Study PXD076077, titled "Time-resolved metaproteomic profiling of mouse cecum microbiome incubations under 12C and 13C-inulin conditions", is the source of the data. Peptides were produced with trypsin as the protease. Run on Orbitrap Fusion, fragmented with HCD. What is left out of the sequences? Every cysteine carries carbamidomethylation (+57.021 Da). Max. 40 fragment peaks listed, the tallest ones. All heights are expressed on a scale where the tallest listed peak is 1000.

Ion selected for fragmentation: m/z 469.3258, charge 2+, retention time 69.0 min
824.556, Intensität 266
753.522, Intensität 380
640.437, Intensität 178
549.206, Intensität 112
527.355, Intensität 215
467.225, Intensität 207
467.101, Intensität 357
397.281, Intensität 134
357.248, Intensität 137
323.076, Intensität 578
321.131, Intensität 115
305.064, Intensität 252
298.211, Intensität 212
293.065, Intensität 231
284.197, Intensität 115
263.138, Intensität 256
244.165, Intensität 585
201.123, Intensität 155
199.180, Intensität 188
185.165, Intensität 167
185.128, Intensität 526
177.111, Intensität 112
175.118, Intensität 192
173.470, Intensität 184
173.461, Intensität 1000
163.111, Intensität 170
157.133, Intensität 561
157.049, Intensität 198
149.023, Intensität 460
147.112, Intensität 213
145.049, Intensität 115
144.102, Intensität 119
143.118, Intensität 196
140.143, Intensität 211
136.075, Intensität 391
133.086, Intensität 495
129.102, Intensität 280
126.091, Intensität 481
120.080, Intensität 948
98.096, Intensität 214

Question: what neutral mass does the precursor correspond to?
936.637 Da, which is the difference m/z − 1.00728 multiplied by 2.

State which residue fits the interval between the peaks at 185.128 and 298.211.
The gap comes to 113.083. The residue that fits is leucine or isoleucine (L/I), residue mass 113.084.

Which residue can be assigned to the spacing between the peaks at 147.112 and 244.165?
Gap of 97.053 observed, consistent with residue mass 97.053 for proline (P).

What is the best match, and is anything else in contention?
1. IALLGLLPK | very strong, 99%

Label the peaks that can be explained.
147.112 [y1], 244.165 [y2], 357.248 [y3], 527.355 [y5], 640.437 [y6], 753.522 [y7], 824.556 [y8], 185.128 [b2], 298.211 [b3], 129.102 [y1-H2O], 157.133 [a2], 284.197 [int(LLG)], 397.281 [int(LLGL)]